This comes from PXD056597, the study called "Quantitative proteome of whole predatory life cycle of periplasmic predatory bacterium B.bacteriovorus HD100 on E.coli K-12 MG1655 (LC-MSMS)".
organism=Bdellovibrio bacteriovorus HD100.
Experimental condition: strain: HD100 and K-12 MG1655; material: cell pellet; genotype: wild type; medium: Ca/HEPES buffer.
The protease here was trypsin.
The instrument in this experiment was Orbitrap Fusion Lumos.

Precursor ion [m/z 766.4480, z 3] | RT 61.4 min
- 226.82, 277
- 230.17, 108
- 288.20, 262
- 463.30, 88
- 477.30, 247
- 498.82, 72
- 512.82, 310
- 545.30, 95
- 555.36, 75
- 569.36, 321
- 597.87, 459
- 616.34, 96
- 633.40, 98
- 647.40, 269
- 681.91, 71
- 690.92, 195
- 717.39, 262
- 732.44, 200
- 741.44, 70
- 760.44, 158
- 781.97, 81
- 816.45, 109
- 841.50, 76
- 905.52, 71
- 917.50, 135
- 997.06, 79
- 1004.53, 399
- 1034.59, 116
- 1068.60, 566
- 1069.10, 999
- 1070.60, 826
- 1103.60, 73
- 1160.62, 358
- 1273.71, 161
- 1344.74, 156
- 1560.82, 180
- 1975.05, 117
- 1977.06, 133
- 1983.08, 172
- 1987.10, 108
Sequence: (tmtpro)-K(tmtpro)SEALGVSTVTAGAELR (very strong, 99%)
PTMs: a TMTpro tag on the N-terminus and a TMTpro tag on K1; Formula: C87[13C]14H175N23[15N]4O32; Monoisotopic mass: 2296.3248 Da; Bonds covered: 13 of 16; Taxon: Bdellovibrio bacteriovorus; Precursor neutral mass: 2296.322 Da; Residues the ladder does not order: S2-E3, A14-E15, L16-R17
Peak labels: y2 = 288.20; b3(2+) = 477.30; b4(2+) = 512.82; y5 = 545.30; b5(2+) = 569.36; b6(2+) = 597.87; y6 = 616.34; b7(2+) = 647.40; b8-18(2+) = 681.91; b8(2+) = 690.92; y7 = 717.39; b9-18(2+) = 732.44; b9(2+) = 741.44; parent-18(3+) = 760.44; b10-18(2+) = 781.97; y8 = 816.45; b11(2+) = 841.50; b13(2+) = 905.52; y9 = 917.50; b15-17(2+) = 997.06; y10 = 1004.53; y11 = 1103.60; y12 = 1160.62; y13 = 1273.71; y14 = 1344.74; y16 = 1560.82